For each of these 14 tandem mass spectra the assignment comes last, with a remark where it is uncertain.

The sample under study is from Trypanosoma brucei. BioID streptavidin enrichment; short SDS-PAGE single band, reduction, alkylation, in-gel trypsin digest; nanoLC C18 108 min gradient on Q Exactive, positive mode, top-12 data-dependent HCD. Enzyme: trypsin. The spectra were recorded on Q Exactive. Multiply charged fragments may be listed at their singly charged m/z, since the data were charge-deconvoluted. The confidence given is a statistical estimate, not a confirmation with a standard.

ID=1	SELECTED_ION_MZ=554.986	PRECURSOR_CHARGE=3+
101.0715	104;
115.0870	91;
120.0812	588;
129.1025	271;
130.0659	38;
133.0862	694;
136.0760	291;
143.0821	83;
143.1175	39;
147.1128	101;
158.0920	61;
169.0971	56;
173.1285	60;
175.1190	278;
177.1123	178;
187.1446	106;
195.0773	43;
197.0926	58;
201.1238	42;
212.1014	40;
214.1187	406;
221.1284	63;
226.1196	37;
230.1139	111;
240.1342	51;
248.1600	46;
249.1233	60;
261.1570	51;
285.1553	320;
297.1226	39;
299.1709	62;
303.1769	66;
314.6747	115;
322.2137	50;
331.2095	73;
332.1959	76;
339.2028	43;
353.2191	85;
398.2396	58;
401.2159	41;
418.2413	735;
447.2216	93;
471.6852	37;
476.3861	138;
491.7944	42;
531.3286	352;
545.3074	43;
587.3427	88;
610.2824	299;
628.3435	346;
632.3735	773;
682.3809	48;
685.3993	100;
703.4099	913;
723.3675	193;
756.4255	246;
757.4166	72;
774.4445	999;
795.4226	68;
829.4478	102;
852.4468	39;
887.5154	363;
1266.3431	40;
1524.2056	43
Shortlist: unassigned
Measured neutral mass: 1661.936 Da

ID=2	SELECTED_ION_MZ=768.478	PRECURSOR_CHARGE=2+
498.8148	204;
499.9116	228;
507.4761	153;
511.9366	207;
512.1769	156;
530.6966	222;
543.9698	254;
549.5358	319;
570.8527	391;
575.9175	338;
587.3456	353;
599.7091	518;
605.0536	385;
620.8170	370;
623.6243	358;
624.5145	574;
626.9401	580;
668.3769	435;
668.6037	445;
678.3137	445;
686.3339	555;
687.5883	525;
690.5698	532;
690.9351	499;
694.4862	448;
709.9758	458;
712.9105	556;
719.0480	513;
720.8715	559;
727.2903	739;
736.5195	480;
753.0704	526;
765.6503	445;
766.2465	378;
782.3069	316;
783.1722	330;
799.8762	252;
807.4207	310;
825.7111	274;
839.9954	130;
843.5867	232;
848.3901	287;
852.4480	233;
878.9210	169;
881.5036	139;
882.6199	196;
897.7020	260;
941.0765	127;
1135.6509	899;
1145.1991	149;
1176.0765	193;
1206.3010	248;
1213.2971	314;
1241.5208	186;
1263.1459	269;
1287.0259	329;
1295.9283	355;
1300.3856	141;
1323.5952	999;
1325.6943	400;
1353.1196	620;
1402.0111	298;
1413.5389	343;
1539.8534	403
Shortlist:
- LRTLHSRSALILR (confidence 60%)
Measured neutral mass: 1534.941 Da
Peak annotations:
1135.6509: b10+

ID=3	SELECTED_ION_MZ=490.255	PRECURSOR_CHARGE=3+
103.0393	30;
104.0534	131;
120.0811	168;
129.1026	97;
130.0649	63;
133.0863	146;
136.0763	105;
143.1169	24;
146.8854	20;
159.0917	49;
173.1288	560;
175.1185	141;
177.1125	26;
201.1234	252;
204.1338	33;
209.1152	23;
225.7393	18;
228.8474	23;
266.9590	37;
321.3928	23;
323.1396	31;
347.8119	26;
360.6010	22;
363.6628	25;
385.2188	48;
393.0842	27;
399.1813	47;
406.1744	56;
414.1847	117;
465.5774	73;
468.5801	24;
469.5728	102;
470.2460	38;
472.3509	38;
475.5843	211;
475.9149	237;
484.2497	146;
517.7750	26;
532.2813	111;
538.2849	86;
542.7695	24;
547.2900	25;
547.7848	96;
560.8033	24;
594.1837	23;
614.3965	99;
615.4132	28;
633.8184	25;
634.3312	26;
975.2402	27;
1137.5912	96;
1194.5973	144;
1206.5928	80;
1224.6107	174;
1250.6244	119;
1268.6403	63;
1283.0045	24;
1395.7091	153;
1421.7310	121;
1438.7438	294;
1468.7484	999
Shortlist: not identified
Measured neutral mass: 1467.743 Da

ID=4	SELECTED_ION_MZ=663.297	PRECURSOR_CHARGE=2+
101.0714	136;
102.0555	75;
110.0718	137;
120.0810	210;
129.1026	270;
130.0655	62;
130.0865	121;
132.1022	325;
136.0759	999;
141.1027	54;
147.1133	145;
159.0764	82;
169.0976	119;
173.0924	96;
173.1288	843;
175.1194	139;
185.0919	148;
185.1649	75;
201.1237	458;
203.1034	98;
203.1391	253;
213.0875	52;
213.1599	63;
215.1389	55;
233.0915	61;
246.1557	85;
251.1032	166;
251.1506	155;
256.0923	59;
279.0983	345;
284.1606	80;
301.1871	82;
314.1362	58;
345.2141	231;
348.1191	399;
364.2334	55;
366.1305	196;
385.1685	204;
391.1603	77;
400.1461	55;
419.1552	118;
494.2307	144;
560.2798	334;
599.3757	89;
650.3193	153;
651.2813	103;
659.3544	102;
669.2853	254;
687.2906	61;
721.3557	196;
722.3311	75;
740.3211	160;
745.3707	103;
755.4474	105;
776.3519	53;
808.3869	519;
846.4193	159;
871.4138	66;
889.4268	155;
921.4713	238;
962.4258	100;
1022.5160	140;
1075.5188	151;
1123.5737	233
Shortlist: unidentified
Measured neutral mass: 1324.579 Da

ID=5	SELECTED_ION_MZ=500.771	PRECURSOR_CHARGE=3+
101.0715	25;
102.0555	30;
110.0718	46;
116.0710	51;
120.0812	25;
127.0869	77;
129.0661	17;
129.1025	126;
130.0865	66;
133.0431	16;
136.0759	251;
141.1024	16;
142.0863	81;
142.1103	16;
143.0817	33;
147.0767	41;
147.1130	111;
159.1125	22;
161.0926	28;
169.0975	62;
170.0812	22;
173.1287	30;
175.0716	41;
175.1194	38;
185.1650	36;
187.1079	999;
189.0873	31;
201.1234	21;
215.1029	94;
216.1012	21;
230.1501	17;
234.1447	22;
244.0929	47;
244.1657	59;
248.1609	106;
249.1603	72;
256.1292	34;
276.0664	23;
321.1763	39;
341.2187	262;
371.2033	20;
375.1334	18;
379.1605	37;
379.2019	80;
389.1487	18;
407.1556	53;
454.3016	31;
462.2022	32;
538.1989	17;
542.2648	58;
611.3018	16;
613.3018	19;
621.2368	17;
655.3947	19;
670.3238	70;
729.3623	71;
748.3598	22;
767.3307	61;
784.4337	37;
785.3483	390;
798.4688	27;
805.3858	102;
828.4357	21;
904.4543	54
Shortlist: no peptide assigned
Measured neutral mass: 1499.291 Da

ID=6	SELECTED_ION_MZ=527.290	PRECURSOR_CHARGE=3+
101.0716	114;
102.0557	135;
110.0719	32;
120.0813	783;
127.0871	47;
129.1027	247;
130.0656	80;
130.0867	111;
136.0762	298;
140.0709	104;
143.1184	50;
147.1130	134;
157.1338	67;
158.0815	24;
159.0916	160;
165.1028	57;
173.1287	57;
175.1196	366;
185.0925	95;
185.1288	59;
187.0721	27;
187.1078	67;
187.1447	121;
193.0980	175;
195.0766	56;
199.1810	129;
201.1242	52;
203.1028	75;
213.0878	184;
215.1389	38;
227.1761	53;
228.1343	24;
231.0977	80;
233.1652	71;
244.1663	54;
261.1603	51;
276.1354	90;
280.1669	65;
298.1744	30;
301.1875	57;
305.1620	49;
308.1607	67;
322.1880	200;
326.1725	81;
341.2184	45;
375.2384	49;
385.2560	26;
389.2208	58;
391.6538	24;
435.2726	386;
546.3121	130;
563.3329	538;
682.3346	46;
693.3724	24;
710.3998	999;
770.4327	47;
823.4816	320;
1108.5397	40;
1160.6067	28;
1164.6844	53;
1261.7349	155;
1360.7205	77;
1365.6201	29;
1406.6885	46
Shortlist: not identified
Measured neutral mass: 1578.848 Da

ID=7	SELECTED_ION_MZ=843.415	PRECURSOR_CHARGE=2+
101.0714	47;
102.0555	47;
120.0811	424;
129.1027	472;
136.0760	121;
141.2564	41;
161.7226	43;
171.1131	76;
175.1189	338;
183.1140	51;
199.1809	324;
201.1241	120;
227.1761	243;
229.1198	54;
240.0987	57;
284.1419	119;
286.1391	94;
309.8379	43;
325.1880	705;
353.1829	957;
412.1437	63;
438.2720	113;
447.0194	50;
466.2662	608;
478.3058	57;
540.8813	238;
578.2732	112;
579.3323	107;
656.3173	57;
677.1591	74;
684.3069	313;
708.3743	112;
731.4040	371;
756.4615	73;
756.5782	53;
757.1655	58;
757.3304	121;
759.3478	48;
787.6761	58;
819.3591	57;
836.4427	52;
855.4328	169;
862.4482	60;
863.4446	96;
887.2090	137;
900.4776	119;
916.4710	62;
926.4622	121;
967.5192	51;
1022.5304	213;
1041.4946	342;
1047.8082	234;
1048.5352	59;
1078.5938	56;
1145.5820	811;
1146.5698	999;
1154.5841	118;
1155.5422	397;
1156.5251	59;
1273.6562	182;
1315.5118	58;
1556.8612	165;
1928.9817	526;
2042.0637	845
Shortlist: none found
Measured neutral mass: 1684.815 Da

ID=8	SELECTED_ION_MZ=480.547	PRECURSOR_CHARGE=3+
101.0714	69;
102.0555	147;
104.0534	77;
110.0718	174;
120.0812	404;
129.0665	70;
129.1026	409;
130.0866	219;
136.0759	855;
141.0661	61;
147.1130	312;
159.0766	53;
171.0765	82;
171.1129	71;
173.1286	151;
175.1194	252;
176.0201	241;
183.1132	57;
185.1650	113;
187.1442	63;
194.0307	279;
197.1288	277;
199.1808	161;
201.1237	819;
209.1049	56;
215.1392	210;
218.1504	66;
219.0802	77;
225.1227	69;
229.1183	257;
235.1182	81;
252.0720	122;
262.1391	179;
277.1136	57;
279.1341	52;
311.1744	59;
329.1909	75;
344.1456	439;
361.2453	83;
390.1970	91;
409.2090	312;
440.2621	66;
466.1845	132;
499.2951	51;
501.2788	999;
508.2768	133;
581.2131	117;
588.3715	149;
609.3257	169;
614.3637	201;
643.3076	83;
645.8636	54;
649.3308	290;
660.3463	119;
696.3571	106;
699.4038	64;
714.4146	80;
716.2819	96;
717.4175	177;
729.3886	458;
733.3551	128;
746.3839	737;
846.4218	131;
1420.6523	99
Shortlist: unknown
Measured neutral mass: 1438.619 Da

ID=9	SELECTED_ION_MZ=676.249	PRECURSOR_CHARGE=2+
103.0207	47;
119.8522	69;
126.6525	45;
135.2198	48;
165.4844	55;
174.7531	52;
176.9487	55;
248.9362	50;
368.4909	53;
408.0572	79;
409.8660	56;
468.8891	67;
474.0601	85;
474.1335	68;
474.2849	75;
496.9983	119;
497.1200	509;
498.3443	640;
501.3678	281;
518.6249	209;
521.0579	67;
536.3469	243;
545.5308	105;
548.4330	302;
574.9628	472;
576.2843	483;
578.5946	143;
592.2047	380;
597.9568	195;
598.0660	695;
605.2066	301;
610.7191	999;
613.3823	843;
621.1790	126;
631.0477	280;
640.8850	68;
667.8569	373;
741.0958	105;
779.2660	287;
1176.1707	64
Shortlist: no peptide assigned
Measured neutral mass: 1350.483 Da

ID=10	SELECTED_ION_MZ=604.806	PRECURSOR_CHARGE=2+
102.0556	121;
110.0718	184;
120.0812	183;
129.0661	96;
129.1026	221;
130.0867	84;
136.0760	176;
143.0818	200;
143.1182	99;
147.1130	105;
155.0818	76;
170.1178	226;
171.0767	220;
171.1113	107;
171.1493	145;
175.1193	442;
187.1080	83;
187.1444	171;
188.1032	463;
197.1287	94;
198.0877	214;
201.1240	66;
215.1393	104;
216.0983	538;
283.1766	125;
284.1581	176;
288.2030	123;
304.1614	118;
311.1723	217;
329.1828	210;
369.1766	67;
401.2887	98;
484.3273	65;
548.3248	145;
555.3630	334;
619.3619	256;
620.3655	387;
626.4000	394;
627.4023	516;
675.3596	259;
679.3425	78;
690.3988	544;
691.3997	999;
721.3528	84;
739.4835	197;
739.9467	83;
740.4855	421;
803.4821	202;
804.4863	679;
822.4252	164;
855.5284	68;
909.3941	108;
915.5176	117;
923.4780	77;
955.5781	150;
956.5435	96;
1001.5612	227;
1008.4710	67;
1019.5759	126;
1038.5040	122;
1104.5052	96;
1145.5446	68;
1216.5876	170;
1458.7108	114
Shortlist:
- VADTFAPQGFR (confidence 85%)
Theoretical neutral mass: 1207.5986 Da
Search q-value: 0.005
Source protein: SET domain-containing protein (Tb05.26K5.540, Q57ZV3)
Measured neutral mass: 1207.597 Da
Peak annotations:
120.0812: Imm-F
143.1182: a2+
171.1113: b2+
175.1193: y1+
369.1766: b4-H2O+
675.3596: y6+
822.4252: y7+
923.4780: y8+
1038.5040: y9+

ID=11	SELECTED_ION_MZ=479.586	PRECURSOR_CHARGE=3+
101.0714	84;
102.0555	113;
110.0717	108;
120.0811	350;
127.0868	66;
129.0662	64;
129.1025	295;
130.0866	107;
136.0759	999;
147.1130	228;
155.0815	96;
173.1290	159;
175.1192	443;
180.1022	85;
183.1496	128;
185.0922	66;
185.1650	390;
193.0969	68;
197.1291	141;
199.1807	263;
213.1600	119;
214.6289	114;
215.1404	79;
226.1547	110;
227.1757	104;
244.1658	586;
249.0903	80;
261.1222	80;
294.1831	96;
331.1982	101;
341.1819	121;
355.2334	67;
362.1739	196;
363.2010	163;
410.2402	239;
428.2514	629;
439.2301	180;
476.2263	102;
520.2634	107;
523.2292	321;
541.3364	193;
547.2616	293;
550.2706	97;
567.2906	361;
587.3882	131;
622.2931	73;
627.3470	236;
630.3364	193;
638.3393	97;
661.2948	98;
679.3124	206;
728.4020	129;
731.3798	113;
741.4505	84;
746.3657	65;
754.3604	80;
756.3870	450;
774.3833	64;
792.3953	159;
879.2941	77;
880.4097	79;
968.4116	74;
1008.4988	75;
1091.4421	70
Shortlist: not identified
Measured neutral mass: 1435.736 Da

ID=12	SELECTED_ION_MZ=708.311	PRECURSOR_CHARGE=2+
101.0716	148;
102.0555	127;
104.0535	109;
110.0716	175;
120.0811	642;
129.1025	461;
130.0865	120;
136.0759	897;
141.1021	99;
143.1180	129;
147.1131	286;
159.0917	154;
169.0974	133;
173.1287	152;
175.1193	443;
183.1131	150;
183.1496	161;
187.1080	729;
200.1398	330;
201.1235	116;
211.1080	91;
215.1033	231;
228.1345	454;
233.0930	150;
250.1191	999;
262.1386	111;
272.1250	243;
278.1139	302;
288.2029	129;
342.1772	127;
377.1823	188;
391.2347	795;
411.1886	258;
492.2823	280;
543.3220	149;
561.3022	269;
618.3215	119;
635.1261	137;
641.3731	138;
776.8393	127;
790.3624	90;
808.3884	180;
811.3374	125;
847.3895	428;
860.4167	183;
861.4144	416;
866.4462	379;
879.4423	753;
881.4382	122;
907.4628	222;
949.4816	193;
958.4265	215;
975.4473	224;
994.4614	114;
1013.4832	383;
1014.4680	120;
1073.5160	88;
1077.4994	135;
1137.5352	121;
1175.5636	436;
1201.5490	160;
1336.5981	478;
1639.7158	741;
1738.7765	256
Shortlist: none found
Measured neutral mass: 1414.607 Da

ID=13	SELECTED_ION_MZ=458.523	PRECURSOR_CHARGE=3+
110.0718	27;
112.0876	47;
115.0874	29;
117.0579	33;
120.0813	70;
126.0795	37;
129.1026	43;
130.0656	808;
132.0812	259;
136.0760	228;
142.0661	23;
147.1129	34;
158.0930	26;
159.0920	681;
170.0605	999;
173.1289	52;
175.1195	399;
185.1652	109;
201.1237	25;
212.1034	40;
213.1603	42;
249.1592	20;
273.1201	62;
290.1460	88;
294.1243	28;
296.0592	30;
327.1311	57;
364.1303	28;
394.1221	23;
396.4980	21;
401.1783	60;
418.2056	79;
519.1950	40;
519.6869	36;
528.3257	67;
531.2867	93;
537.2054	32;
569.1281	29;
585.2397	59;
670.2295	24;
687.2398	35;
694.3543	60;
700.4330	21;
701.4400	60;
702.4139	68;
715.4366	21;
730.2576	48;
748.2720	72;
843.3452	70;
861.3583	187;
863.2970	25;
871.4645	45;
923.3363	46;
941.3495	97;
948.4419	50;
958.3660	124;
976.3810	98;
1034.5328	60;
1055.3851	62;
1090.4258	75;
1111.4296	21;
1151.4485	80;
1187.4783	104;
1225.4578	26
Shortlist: unidentified
Measured neutral mass: 1372.547 Da

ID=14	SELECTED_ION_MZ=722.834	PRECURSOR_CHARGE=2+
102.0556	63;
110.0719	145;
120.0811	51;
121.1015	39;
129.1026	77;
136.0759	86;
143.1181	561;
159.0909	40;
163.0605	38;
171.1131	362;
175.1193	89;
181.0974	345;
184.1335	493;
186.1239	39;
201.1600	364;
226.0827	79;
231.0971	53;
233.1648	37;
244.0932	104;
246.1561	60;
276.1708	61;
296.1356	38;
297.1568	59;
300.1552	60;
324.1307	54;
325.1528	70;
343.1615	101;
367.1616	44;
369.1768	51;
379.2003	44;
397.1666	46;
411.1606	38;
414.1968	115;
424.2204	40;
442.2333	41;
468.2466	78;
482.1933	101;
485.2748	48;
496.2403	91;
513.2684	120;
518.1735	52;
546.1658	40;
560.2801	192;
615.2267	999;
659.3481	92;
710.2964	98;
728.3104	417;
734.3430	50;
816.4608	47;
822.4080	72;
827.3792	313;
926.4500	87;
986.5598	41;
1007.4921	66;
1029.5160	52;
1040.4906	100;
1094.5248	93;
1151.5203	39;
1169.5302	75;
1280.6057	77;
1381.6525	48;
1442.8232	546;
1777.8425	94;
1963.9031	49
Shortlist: no confident match
Measured neutral mass: 1443.653 Da